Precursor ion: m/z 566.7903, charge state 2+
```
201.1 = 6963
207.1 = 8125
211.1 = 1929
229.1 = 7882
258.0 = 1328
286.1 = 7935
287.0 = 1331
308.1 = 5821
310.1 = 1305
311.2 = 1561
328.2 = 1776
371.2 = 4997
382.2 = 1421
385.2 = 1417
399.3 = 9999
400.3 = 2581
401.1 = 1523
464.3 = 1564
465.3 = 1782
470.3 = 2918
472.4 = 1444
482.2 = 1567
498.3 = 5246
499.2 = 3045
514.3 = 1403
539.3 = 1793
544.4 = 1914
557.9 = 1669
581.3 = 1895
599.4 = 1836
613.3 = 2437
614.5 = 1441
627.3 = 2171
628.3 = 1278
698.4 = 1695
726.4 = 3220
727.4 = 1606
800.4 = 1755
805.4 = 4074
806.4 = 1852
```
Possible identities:
* EVVPGMIVTGM, 0.99
Modifications: none
Molecular formula: C49H85N11O15S2
Calculated mass: 1131.5668 Da
Matched intensity: 46%
Taxon: Arabidopsis thaliana
Residues the ladder does not order: E1-V2, P4-G5, G10-M11
Peak assignments: a2 at 201.1, y2 at 207.1, b2-H2O at 211.1, b2 at 229.1, y3 at 308.1, b3-H2O at 310.1, b3 at 328.2, b5-H2O at 464.3, b5 at 482.2, precursor-H2O^2+ at 557.9, b6 at 613.3, a7 at 698.4, b7 at 726.4, b7 13C at 727.4, y8 at 805.4, y8 13C at 806.4

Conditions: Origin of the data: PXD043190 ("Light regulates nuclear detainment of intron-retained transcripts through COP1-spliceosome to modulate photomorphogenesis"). Organism of origin: Arabidopsis thaliana. The study asks how light and the E3 ligase COP1 control intron retention and nuclear detainment of intron-retained transcripts through the spliceosome during Arabidopsis seedling photomorphogenesis. For this proteomics part, tagged dominant cop1-6 suppressor proteins (DCS1–DCS6) were immunoprecipitated from overexpression lines, and co-purified proteins were identified to define the DCS interactomes and their links to the spliceosome. Sample conditions: genotype: DCS5 overexpression (YFP tag); treatment: immunoprecipitation bait DCS5 (YFP tag). Cleaved with trypsin. Instrument: Orbitrap Fusion (fragmentation by HCD). Fragment m/z values are accurate only to about 0.5.